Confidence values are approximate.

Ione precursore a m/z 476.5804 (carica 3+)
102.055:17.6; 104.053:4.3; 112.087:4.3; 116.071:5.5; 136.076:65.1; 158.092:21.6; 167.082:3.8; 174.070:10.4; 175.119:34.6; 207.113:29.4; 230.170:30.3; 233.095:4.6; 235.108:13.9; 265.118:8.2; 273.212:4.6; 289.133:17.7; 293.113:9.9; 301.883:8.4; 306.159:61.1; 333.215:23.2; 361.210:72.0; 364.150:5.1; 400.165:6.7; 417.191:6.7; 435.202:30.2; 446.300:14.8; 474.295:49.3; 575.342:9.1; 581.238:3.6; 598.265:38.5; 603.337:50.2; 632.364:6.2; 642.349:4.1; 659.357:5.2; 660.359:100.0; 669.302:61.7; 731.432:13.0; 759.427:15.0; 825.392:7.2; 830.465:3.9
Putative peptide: [+229.1629]-MIEGVAYEMR (confidence 99%)
Elemental formula: C59[13C]4H103N14[15N]O18S2; Calculated monoisotopic mass: 1426.7151 Da; Error: +3.0 ppm; Backbone bonds with an ion: 9 of 9; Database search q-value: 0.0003; Species: Mus musculus; Order not fixed by the main ion series: none
Assignments: 102.055 immonium E, 104.053 immonium M, 112.087 immonium R-NH3, 136.076 immonium Y, 158.092 y1-NH3, 175.119 y1, 207.113 internal AY-CO, 230.170 whole tag, 235.108 internal AY, 265.118 internal YE-CO, 289.133 y2-NH3, 293.113 internal YE, 306.159 y2, 333.215 a1, 361.210 b1, 364.150 internal AYE, 417.191 y3-H2O, 435.202 y3, 446.300 a2, 474.295 b2, 575.342 a3, 581.238 y4-NH3, 598.265 y4, 603.337 b3, 632.364 a4, 642.349 b4-H2O, 660.359 b4, 669.302 y5, 731.432 a5, 759.427 b5, 825.392 y7, 830.465 b6

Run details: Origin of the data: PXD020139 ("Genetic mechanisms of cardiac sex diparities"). Organism of origin: Mus musculus. The sample: material: heart; mixed conditions: sexes and strains or genotypes in one TMT set; fraction: 3. Digested with trypsin. Note that the data were acquired on Q Exactive HF with HCD fragmentation.